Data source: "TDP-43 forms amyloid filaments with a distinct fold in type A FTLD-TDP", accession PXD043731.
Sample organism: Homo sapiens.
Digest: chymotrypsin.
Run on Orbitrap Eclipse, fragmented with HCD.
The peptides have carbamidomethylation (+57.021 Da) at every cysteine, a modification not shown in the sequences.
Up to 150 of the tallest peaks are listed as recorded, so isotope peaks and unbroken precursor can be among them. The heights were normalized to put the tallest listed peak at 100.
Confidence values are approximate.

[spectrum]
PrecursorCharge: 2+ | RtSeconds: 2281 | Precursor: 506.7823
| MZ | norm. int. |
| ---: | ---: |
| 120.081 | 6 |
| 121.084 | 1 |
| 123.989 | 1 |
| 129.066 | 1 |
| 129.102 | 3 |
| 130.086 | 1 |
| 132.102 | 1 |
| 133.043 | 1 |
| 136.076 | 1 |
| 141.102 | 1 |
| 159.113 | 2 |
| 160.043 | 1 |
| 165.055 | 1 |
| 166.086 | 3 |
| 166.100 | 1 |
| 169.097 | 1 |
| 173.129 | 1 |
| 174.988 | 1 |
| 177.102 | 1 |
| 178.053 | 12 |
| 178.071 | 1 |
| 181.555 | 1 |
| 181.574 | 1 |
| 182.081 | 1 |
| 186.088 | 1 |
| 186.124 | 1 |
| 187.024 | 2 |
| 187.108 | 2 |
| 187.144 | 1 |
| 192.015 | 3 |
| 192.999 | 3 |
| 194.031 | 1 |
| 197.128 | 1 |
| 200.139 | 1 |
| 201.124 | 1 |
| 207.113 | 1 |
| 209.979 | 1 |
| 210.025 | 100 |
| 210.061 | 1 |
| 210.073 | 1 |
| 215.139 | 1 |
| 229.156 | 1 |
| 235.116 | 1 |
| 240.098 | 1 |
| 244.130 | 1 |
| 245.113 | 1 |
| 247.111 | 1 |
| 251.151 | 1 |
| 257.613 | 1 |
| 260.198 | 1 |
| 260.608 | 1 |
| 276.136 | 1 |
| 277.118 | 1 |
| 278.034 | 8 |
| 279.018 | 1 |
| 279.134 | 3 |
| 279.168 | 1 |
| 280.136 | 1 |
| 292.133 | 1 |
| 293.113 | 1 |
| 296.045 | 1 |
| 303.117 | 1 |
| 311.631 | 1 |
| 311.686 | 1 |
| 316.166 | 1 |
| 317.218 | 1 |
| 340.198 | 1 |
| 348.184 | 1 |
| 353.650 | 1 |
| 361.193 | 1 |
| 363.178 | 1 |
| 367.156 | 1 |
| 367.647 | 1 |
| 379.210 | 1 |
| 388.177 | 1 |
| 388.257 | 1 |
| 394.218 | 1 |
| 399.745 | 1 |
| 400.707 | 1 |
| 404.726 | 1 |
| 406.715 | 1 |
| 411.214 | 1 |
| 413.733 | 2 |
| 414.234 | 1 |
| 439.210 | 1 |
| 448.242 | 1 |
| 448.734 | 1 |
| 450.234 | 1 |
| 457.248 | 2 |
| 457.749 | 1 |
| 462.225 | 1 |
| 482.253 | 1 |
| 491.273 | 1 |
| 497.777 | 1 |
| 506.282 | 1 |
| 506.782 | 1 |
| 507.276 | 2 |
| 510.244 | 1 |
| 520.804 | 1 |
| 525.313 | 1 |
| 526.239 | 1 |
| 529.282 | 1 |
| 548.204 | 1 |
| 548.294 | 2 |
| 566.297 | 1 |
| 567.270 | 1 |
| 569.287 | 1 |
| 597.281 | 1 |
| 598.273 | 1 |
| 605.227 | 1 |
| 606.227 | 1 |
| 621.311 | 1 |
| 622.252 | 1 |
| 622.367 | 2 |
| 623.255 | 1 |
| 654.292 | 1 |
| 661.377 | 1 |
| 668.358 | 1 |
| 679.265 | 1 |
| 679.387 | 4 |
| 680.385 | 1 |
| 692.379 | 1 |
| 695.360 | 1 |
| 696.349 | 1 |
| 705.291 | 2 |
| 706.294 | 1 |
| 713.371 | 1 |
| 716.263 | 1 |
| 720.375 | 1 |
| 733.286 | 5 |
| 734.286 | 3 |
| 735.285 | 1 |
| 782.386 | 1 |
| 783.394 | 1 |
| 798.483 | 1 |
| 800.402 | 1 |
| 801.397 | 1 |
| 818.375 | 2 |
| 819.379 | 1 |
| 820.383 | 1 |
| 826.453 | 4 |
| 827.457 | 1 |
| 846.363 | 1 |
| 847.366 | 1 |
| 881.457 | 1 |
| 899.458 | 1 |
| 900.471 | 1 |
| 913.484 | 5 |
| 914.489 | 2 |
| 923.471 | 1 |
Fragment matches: 120.08 (imm(F)), 121.08 (imm(F) isotope), 132.10 (y1+), 159.11 (a2+), 169.10 (b2-H2O+), 187.11 (b2+), 260.20 (y2+), 311.69 (y6++), 316.17 (b3-H2O+), 317.22 (y3+), 340.20 (y7++), 388.26 (y4+), 413.73 (y8++), 414.23 (y8++ isotope), 448.24 (y9-H2O++), 448.73 (y9-NH3++), 457.25 (y9++), 457.75 (y9++ isotope), 497.78 (parent-H2O++), 506.78 (parent++), 525.31 (y5+), 622.37 (y6+), 679.39 (y7+), 680.39 (y7+ isotope), 696.35 (b7+), 826.45 (y8+), 827.46 (y8+ isotope), 881.46 (b9+), 913.48 (y9+), 914.49 (y9+ isotope)
Proposed peptide: VSFGPHAGKL
Estimated confidence: near certain, 99%
Precursor mass error: -0.1 ppm
Cleavages seen: 9 of 9
Observed mass: 1011.550 Da